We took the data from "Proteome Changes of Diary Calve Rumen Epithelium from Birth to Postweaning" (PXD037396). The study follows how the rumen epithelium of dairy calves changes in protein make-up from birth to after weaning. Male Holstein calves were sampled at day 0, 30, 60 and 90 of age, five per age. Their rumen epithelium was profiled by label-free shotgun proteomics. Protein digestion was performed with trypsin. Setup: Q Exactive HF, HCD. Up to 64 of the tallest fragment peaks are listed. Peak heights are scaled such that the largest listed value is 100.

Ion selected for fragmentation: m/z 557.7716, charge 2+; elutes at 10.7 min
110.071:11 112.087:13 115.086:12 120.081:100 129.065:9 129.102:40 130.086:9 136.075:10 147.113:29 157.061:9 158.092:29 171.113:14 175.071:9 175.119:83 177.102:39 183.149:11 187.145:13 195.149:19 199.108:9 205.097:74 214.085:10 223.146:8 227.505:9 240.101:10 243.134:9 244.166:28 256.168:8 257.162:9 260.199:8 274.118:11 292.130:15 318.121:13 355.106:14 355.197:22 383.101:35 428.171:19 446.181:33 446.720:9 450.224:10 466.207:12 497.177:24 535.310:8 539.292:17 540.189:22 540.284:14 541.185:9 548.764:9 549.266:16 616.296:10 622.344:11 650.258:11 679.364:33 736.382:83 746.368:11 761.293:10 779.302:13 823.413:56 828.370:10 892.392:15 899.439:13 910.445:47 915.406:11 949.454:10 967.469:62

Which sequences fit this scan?
FGSSGGSSSTIK
Estimated confidence: very strong, 99%

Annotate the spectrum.
imm F = 120.081; y8 = 736.382; b2 = 205.097; y11 = 967.469; y9 = 823.413; y10 = 910.445; y1-18 = 129.102; a2 = 177.102; y7 = 679.364; y1 = 147.113; p-17^2+ = 549.266; b3 = 292.130; y6 = 622.344; b3-18 = 274.118; y11-18 = 949.454; y10-18^2+ = 446.720; int(SS-18) = 157.061; y1-17 = 130.086; p-18^2+ = 548.764; int(SS) = 175.071; y5 = 535.310; y2 = 260.199

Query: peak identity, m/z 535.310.
Peak at m/z 535.310, assigned y5: the last 5 residues (SSTIK), charge 1+.